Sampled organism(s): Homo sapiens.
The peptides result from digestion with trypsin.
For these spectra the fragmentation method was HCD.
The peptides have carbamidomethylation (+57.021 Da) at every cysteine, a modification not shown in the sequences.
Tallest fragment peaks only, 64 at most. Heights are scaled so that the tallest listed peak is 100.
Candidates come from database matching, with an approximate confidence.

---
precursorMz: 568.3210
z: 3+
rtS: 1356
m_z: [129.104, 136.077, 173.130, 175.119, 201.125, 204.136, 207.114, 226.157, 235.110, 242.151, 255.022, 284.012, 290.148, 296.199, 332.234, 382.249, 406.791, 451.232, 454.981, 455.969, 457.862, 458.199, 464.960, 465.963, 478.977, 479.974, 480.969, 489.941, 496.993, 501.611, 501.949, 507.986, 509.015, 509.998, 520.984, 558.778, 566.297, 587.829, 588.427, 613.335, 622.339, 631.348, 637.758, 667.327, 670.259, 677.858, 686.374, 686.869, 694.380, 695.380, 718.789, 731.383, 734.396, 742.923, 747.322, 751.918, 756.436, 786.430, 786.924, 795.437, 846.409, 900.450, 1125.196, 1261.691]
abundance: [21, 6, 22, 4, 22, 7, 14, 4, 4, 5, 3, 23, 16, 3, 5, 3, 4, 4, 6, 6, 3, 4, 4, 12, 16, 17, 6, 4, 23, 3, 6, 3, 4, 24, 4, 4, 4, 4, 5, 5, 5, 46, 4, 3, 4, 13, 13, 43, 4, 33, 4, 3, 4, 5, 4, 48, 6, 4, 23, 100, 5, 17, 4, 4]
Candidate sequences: {"ISLQSQEEAEKKKGK": "very high"}
Mods: none
Mass error: +8.8 ppm
Matched peaks:
204.14: y_2
332.23: y_3
588.43: y_5
587.83: y_10++
1261.69: y_11
631.35: y_11++
695.38: y_12++
751.92: y_13++
795.44: y_14++
201.13: b_2
129.10: y_1-H2O
622.34: y_11-H2O++
686.37: y_12-H2O++
686.87: y_12-NH3++
742.92: y_13-H2O++
786.43: y_14-H2O++
786.92: y_14-NH3++
296.20: b_3-H2O
677.86: b_12-NH3++
173.13: a_2
242.15: internal LQ